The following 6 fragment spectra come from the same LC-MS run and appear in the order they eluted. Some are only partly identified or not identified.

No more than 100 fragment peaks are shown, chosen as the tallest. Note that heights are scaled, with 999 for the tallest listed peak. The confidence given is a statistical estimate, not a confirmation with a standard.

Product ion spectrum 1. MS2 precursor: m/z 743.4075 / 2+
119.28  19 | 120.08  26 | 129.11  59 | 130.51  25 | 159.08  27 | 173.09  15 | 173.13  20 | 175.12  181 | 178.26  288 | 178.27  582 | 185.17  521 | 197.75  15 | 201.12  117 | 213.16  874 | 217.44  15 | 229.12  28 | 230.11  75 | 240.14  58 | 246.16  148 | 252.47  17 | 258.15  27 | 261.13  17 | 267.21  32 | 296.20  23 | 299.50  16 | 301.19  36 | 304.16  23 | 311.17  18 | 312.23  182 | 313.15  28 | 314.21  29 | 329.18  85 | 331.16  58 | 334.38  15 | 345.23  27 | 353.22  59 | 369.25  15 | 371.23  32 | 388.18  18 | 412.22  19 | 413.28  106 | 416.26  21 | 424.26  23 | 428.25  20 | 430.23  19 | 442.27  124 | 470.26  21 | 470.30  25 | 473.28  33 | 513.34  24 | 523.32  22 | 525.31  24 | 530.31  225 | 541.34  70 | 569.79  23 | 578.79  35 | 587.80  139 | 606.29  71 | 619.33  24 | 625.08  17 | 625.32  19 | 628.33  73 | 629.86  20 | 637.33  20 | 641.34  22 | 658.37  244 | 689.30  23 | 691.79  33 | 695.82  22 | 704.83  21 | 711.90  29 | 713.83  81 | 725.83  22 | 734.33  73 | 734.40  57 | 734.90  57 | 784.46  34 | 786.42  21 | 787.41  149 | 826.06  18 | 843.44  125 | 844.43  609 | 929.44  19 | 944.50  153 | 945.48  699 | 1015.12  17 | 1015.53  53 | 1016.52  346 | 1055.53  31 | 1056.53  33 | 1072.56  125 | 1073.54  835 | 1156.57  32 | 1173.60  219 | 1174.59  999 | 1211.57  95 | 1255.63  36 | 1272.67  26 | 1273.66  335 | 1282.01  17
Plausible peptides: unassigned

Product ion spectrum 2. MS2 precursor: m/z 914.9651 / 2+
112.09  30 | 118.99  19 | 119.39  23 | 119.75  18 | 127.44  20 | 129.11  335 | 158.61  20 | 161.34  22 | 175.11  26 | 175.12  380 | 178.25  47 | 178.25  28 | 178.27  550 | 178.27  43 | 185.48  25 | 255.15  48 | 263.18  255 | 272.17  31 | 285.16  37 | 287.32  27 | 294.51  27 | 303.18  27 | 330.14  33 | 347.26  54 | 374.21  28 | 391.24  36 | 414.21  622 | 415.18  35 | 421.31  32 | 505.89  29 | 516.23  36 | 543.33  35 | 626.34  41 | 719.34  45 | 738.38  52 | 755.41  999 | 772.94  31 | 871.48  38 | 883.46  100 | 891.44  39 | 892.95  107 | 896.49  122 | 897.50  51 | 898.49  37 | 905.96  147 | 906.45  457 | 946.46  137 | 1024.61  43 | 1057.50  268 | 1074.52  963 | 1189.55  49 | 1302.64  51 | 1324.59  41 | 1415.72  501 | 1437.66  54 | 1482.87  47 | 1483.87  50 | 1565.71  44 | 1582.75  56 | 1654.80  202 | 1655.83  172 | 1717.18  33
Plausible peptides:
1. RAADLLDQPATTGATGDR (fairly high)
Modifications: none
Source protein: Transport secretion system IV, VirB9 protein (virB9a, Q2K2D9)
Residues whose order the peaks leave open: R1-D4, P9-D17
Fragment assignments:
* 112.09 = immonium R-17
* 175.12 = y1
* 330.14 = y3-17
* 414.21 = b4
* 738.38 = b7-17
* 755.41 = b7
* 883.46 = b8
* 905.96 = parent-18^2
* 906.45 = parent-17^2
* 946.46 = y10
* 1057.50 = y11-17
* 1074.52 = y11
* 1189.55 = y12
* 1302.64 = y13
* 1415.72 = y14
* 1654.80 = b17

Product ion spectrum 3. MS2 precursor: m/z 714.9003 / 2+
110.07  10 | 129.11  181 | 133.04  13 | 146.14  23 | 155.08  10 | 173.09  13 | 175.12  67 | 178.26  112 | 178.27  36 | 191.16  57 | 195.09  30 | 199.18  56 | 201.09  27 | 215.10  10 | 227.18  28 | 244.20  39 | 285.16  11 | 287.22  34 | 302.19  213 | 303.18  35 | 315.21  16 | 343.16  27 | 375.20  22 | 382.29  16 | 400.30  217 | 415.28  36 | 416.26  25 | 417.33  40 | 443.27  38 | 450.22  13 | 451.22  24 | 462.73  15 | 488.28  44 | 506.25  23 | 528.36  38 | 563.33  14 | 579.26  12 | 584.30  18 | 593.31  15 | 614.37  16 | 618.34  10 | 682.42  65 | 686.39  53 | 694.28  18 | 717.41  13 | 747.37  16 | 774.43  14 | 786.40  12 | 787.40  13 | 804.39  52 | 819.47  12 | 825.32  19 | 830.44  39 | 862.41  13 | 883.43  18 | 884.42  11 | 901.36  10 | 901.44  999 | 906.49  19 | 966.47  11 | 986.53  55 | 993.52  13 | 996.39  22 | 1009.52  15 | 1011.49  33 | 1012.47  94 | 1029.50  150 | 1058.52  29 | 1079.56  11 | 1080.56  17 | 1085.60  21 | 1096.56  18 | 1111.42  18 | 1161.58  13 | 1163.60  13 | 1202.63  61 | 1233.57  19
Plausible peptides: unidentified

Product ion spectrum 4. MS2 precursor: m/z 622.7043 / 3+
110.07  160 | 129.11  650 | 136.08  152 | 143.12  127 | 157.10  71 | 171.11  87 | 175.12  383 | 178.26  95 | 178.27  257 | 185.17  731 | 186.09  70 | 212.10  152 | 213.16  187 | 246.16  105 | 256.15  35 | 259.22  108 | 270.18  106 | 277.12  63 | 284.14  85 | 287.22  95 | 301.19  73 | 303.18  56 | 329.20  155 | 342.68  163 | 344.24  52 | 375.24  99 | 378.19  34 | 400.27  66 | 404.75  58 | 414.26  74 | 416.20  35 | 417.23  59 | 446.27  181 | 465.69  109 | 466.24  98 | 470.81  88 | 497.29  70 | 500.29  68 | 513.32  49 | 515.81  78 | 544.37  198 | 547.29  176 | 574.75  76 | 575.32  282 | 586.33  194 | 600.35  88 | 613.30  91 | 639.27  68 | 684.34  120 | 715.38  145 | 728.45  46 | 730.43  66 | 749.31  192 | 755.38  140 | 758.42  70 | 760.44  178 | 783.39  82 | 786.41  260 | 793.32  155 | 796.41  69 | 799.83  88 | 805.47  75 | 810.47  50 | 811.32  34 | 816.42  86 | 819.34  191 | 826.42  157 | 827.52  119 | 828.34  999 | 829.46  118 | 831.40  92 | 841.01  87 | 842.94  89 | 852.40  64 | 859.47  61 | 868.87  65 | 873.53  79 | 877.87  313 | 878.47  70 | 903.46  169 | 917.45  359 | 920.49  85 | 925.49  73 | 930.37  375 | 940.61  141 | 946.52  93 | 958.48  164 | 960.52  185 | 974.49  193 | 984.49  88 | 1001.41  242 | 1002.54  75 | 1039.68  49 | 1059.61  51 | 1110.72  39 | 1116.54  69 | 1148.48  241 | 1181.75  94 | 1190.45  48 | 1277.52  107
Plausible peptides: not identified

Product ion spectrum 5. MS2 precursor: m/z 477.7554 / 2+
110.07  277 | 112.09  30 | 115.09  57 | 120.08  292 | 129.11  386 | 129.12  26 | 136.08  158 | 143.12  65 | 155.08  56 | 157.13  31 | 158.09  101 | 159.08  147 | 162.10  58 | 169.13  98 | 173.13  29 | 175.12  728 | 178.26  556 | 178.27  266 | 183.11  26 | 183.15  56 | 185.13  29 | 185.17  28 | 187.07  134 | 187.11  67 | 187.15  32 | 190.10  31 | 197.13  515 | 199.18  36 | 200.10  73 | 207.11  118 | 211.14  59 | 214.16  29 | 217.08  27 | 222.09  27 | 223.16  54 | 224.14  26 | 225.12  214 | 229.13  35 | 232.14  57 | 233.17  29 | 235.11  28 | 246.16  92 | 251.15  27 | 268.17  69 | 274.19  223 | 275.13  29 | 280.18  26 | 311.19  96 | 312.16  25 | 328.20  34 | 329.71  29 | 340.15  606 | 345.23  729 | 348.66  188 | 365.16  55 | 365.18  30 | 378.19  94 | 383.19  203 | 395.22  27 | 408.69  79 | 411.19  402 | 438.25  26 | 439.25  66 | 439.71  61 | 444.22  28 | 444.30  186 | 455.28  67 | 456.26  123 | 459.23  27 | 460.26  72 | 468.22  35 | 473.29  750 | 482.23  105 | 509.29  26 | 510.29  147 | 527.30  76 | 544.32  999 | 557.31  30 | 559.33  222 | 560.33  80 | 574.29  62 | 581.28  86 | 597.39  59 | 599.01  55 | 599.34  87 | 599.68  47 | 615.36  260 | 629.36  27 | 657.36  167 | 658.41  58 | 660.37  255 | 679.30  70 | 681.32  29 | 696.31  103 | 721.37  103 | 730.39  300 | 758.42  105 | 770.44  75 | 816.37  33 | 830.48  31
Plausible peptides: unassigned

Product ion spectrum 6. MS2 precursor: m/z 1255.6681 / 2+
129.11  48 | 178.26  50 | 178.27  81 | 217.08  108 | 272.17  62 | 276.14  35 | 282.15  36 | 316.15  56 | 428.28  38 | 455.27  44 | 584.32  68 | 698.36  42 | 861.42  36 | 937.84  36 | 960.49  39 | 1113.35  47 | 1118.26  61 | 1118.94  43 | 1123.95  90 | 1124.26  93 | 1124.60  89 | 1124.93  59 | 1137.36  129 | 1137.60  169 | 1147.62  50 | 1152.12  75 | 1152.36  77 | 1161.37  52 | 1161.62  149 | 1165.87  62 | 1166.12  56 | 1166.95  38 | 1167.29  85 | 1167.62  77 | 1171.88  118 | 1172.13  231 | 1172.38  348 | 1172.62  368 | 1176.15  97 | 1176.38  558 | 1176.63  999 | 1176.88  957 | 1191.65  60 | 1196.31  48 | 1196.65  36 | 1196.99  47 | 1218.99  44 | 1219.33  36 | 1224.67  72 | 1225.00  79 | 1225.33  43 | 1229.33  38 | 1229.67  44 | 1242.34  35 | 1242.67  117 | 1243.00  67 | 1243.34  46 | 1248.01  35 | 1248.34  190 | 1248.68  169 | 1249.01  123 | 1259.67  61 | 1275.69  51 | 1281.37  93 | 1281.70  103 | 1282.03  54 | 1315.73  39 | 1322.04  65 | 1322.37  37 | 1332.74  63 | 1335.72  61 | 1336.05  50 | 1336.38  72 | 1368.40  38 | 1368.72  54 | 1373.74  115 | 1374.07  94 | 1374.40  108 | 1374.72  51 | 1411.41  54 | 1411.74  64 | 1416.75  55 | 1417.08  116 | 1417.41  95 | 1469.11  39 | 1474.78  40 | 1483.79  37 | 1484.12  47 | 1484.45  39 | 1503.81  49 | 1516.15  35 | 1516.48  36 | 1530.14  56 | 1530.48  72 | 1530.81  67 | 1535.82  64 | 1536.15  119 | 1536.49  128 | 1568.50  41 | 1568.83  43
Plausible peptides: no peptide assigned

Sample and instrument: Origin (species): Rhizobium etli CFN 42. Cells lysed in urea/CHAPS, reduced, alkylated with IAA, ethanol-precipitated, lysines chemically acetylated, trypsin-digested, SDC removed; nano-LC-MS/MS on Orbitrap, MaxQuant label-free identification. Sample details: strain: CFN42; material: bacteroids from root nodules; setting: symbiosis with Phaseolus vulgaris; time: 18 days post-inoculation. Enzymatic digestion was performed using trypsin. The instrument was LTQ, and the fragmentation method was HCD.